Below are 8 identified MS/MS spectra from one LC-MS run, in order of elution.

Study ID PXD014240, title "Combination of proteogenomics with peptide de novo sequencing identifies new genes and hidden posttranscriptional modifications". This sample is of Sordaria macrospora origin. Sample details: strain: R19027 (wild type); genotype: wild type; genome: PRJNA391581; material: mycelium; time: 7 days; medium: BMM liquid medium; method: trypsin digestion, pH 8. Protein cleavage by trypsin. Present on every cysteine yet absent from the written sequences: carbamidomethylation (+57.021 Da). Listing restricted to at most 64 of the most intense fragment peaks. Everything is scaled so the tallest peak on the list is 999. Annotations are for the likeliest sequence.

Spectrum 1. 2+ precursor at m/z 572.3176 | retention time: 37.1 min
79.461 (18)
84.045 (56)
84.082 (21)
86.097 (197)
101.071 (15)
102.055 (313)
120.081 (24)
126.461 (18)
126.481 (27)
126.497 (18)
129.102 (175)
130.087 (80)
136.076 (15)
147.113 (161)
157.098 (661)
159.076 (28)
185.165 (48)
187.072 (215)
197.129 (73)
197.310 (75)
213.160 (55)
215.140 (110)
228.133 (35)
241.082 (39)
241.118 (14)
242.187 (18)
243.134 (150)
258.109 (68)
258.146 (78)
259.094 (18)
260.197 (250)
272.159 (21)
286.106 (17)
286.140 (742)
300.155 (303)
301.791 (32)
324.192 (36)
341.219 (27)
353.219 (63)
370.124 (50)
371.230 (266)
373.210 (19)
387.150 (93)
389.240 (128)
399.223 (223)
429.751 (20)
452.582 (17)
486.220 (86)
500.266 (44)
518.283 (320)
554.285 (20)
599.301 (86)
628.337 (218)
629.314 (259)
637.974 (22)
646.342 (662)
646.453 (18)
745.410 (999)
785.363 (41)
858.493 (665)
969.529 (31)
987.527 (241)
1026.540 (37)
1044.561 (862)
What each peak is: 84.045 = Imm-E-H2O, 84.082 = Imm-K-NH3, 86.097 = Imm-L/I, 101.071 = Imm-Q, 102.055 = Imm-E, 129.102 = a(2), 130.087 = y(1)-NH3, 147.113 = y(1), 157.098 = b(2), 159.076 = internal GE-CO, 185.165 = internal LV-CO, 187.072 = internal GE, 213.160 = internal LV, 215.140 = internal EL-CO, 228.133 = internal VQ, 241.082 = internal EE-H2O, 242.187 = y(2)-H2O, 243.134 = internal EL, 258.109 = internal QE, 258.146 = a(3), 259.094 = internal EE, 260.197 = y(2), 286.140 = b(3), 300.155 = internal GEL, 341.219 = internal LVQ, 371.230 = y(3)-H2O, 373.210 = y(6)++, 387.150 = internal QEE, 389.240 = y(3), 399.223 = b(4), 429.751 = y(7)++, 486.220 = internal VQEE, 518.283 = y(4), 629.314 = y(5)-NH3, 646.342 = y(5), 745.410 = y(6), 858.493 = y(7), 969.529 = y(8)-H2O, 1026.540 = y(9)-H2O, 1044.561 = y(9)
Candidate sequences:
- VGELVQEELK 99%
Modifications: none | Monoisotopic mass: 1142.6183 Da

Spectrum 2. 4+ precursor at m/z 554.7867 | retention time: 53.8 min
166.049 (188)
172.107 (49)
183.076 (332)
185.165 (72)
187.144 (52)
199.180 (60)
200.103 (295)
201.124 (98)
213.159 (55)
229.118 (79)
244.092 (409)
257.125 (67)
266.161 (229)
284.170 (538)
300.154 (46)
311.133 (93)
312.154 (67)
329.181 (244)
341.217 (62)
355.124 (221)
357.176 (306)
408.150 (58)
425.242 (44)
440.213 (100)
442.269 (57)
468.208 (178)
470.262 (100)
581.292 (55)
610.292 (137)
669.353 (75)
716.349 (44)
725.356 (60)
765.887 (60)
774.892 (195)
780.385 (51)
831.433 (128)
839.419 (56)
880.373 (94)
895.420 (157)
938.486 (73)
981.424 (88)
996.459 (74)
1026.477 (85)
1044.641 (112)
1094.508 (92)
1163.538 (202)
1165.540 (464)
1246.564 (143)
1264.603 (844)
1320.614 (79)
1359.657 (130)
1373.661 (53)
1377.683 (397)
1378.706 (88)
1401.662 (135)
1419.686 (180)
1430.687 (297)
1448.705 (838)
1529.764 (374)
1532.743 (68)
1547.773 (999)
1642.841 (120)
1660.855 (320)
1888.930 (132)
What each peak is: 172.107 = a(2), 183.076 = b(2)-NH3, 185.165 = internal IV-CO, 200.103 = b(2), 201.124 = internal DL-CO, 213.159 = internal IV, 229.118 = internal DL, 244.092 = internal GAD, 257.125 = b(3), 266.161 = y(2)-H2O, 284.170 = y(2), 300.154 = internal ADL, 311.133 = b(4)-NH3, 357.176 = internal GADL, 610.292 = y(5), 669.353 = b(7), 716.349 = y(12)-NH3++, 1026.477 = y(8), 1163.538 = y(9), 1246.564 = y(10)-H2O, 1359.657 = y(11)-H2O, 1430.687 = y(12)-H2O, 1448.705 = y(12), 1529.764 = y(13)-H2O, 1547.773 = y(13), 1642.841 = y(14)-H2O, 1660.855 = y(14)
Candidate sequences:
- AQGADLIVALTHMREPNDHK 99%
Modifications: none | Monoisotopic mass: 2215.1168 Da

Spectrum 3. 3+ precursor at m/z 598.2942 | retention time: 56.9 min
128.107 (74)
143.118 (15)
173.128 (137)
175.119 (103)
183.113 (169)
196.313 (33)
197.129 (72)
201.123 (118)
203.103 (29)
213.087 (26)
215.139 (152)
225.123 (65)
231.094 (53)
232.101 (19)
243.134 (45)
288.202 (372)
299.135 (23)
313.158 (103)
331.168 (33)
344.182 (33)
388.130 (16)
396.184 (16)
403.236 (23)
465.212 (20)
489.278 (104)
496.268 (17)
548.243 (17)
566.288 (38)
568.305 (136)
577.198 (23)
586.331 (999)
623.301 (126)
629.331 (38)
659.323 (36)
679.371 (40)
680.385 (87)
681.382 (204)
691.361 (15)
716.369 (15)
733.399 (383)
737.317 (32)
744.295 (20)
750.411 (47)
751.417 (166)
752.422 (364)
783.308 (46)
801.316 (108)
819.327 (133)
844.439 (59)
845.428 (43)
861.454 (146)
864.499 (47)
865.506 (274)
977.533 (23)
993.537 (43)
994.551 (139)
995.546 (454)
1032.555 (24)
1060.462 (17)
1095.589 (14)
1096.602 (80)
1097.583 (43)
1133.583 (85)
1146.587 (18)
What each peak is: 175.119 = y(1), 215.139 = a(2), 225.123 = b(2)-H2O, 243.134 = b(2), 288.202 = y(2), 299.135 = internal PSN, 396.184 = b(5)-H2O, 489.278 = y(4), 586.331 = y(5), 716.369 = y(6)-NH3, 733.399 = y(6), 744.295 = b(9)-H2O, 801.316 = b(10)-H2O, 819.327 = b(10), 861.454 = y(7)
Candidate sequences:
- ELGGGSM[+15.9949]GGGLQFPSNLR 90%
Modifications: oxidation on M7 | Monoisotopic mass: 1791.8574 Da

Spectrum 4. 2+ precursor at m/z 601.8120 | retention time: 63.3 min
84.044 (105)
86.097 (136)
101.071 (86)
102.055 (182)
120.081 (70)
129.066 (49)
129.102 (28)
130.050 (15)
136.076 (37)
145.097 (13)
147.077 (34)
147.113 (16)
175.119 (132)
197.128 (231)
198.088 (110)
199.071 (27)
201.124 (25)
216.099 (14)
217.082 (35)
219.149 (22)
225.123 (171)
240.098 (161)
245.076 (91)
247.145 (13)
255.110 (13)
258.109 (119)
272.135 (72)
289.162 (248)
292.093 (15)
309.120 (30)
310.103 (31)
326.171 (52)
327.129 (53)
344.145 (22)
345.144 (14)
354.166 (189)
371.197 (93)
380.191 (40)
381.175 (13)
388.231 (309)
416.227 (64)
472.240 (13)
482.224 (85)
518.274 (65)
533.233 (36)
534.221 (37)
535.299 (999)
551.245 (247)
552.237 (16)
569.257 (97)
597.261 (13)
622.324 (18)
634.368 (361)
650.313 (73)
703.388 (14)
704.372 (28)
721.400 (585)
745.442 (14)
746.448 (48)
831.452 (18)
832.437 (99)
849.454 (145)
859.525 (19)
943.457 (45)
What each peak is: 84.044 = a(1), 86.097 = Imm-L/I, 101.071 = Imm-Q, 102.055 = Imm-E, 120.081 = Imm-F, 175.119 = y(1), 197.128 = a(2), 198.088 = internal QS-H2O, 216.099 = internal QS, 219.149 = internal VF-CO, 225.123 = b(2), 240.098 = internal EQ-H2O, 247.145 = internal VF, 258.109 = internal EQ, 272.135 = y(2)-NH3, 289.162 = y(2), 326.171 = a(3), 354.166 = b(3), 388.231 = y(3), 416.227 = y(7)-H2O++, 482.224 = b(4), 518.274 = y(4)-NH3, 535.299 = y(4), 551.245 = b(5)-H2O, 569.257 = b(5), 634.368 = y(5), 650.313 = b(6)-H2O, 703.388 = y(6)-H2O, 704.372 = y(6)-NH3, 721.400 = y(6), 831.452 = y(7)-H2O, 832.437 = y(7)-NH3, 849.454 = y(7)
Candidate sequences:
- [-17.0265]-QLEQSVFVNR 99%
Modifications: cyclisation to pyroglutamate on the N-terminus | Monoisotopic mass: 1201.6091 Da

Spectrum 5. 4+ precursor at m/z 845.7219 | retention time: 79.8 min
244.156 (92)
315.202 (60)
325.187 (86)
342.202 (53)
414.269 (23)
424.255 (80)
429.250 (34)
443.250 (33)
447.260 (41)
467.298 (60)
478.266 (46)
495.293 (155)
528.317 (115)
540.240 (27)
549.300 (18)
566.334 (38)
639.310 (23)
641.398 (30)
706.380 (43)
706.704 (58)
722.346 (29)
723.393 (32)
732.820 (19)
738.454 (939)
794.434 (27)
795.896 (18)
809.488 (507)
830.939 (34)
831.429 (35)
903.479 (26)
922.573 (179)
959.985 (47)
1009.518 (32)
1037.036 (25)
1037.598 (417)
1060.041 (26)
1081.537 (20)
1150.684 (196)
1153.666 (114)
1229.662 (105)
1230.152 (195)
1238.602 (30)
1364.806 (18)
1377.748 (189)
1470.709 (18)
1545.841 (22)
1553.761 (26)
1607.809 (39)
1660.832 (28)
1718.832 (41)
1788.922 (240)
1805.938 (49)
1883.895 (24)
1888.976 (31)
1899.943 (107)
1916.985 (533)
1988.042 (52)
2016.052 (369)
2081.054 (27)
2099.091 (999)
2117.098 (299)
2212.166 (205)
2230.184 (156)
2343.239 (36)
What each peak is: 315.202 = y(3), 325.187 = internal PLN, 342.202 = internal IID, 414.269 = y(4), 424.255 = internal PLNV, 429.250 = b(4)-H2O, 443.250 = internal TIID, 447.260 = b(4), 495.293 = internal PLNVA, 528.317 = y(5), 540.240 = internal PADQQ, 639.310 = internal PADQQV, 641.398 = y(6), 706.380 = b(20)+++, 738.454 = y(7), 809.488 = y(8), 830.939 = b(16)++, 922.573 = y(9), 1037.598 = y(10), 1150.684 = y(11), 1153.666 = b(11), 1229.662 = b(23)++, 1364.806 = y(13), 1377.748 = b(13), 1545.841 = b(15), 1788.922 = b(17), 1899.943 = b(18)-NH3, 1916.985 = b(18), 2016.052 = b(19), 2099.091 = b(20)-H2O, 2117.098 = b(20), 2212.166 = b(21)-H2O, 2230.184 = b(21)
Candidate sequences:
- VVFTVGPKPLDSHPADQQVTIIDIAPLNVAPK 99%
Modifications: none | Monoisotopic mass: 3378.8551 Da

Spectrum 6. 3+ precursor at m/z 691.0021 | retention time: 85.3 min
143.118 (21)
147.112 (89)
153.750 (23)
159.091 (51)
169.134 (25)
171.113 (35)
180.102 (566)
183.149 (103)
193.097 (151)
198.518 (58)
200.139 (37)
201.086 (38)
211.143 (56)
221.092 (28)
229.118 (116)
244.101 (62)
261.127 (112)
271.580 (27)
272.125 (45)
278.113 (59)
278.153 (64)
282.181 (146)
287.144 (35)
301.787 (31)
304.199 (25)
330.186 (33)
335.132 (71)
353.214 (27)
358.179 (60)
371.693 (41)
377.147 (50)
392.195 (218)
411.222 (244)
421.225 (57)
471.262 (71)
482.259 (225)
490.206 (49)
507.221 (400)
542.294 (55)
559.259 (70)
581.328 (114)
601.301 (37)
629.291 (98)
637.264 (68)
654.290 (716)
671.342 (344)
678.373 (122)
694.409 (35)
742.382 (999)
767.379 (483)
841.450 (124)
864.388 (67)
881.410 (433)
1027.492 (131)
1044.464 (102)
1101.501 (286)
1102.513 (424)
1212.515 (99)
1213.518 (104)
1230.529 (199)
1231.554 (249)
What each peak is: 143.118 = internal AV-CO, 147.112 = y(1), 171.113 = internal AV, 183.149 = internal PL-CO, 193.097 = internal GY-CO, 201.086 = internal AE, 211.143 = internal PL, 221.092 = internal GY, 229.118 = internal VE, 261.127 = b(2), 272.125 = internal AEA, 278.113 = internal YN, 278.153 = y(2), 282.181 = internal PLA, 330.186 = a(3), 335.132 = internal GYN, 358.179 = b(3), 377.147 = internal FDN, 392.195 = y(3), 411.222 = internal PLAE, 471.262 = b(4), 482.259 = internal PLAEA, 507.221 = y(4), 542.294 = b(5), 581.328 = internal PLAEAV, 637.264 = y(5)-NH3, 654.290 = y(5), 671.342 = b(6), 742.382 = b(7), 767.379 = y(6), 841.450 = b(8), 864.388 = y(7)-NH3, 881.410 = y(7), 1044.464 = y(8), 1101.501 = y(9), 1212.515 = y(10)-H2O, 1213.518 = y(10)-NH3, 1230.529 = y(10)
Candidate sequences:
- IM[+15.9949]PLAEAVEGYNLFDNMK 99%
Modifications: oxidation on M2 | Monoisotopic mass: 2069.9802 Da

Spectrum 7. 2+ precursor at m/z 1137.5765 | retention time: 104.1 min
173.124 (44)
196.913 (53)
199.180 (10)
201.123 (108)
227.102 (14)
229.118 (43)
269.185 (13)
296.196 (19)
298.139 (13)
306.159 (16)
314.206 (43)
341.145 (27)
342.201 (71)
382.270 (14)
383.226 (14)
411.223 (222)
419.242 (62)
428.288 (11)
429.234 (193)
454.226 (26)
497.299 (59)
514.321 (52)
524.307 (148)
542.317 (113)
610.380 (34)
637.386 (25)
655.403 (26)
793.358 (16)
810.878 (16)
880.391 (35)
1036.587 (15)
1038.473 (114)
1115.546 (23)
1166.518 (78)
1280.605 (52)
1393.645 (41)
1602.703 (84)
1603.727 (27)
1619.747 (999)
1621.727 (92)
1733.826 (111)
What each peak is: 201.123 = b(2), 227.102 = internal PE, 229.118 = internal LD, 296.196 = b(3)-H2O, 306.159 = y(2), 314.206 = b(3), 341.145 = internal PEN, 342.201 = internal LLD, 411.223 = b(4)-H2O, 419.242 = y(3), 429.234 = b(4), 454.226 = internal LPEN, 514.321 = a(5), 524.307 = b(5)-H2O, 542.317 = b(5), 637.386 = b(6)-H2O, 655.403 = b(6), 880.391 = y(7), 1038.473 = y(9), 1166.518 = y(10), 1393.645 = y(12), 1619.747 = y(14)
Candidate sequences:
- SLLDLLPENLQGTSMQDLMR 99%
Modifications: none | Monoisotopic mass: 2273.1396 Da

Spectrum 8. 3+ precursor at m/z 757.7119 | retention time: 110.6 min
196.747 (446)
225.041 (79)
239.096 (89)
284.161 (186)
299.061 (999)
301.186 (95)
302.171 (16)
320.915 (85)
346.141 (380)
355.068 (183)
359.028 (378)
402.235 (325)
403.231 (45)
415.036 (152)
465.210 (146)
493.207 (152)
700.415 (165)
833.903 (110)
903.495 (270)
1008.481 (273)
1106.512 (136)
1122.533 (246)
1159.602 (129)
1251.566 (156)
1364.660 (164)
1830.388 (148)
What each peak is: 284.161 = y(3)-NH3, 301.186 = y(3), 302.171 = internal LST, 346.141 = b(3), 402.235 = y(4), 465.210 = a(4), 493.207 = b(4), 1008.481 = y(9), 1122.533 = y(10), 1251.566 = y(11), 1364.660 = y(12)
Candidate sequences:
- [-17.0265]-QYAFLSTLLENSFKEDTGPK 90%
Modifications: cyclisation to pyroglutamate on the N-terminus | Monoisotopic mass: 2270.1107 Da